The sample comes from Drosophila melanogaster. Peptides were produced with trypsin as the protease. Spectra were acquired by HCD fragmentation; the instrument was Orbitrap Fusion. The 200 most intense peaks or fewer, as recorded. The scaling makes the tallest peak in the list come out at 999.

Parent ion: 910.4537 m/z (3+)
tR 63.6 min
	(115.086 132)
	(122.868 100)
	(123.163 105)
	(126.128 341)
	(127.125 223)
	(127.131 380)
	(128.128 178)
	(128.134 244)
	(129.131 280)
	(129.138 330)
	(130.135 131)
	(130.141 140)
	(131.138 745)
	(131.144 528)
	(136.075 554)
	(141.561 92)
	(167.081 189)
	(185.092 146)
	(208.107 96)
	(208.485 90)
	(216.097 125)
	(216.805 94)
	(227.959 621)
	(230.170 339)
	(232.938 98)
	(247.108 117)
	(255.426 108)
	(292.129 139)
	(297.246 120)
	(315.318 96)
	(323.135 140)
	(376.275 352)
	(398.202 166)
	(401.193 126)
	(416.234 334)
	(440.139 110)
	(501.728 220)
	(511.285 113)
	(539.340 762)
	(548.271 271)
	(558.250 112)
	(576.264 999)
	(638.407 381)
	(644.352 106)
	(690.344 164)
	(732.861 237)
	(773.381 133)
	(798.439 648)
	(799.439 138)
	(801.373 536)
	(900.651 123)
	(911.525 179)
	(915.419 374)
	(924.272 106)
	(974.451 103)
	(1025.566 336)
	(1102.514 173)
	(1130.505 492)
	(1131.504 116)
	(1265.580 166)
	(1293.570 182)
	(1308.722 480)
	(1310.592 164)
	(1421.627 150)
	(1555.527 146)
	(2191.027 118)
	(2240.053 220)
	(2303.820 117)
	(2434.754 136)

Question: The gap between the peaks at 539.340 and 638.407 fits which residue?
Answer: Between the peaks lies a gap of 99.067, matching valine (V), for which the residue mass is 99.068.

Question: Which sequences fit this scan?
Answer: {"(+229.16)-GEC(+57.02)PQNSQYQPSVNLC(+57.02)VYK(+229.16)": "99%"}

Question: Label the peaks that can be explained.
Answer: 376.275 y1, 539.340 y2, 638.407 y3, 798.439 y4, 1025.566 y6, 1308.722 y9, 416.234 b2, 576.264 b3, 801.373 b5, 915.419 b6, 1130.505 b8, 1293.570 b9, 1421.627 b10, 2191.027 b17, 558.250 b3-H2O, 548.271 a3, 773.381 a5, 1102.514 a8, 1265.580 a9, 167.081 int. PS-H2O, 185.092 int. PS, 216.097 int. SQ, 292.129 int. QY, 398.202 int. PSVN, 511.285 int. PSVNL, 136.075 Y immonium, 230.170 intact tag, 126.128 tag reporter, 127.125 tag reporter, 127.131 tag reporter, 128.128 tag reporter, 128.134 tag reporter, 129.131 tag reporter, 129.138 tag reporter, 130.135 tag reporter, 130.141 tag reporter, 131.138 tag reporter, 131.144 tag reporter, 799.439 y4 iso1, 1131.504 b8 iso1

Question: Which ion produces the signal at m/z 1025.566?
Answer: m/z 1025.566 is due to y6, that is, the last 6 residues (NLCVYK), charge 1+.

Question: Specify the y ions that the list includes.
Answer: y1, y2, y3, y4, y6 and y9.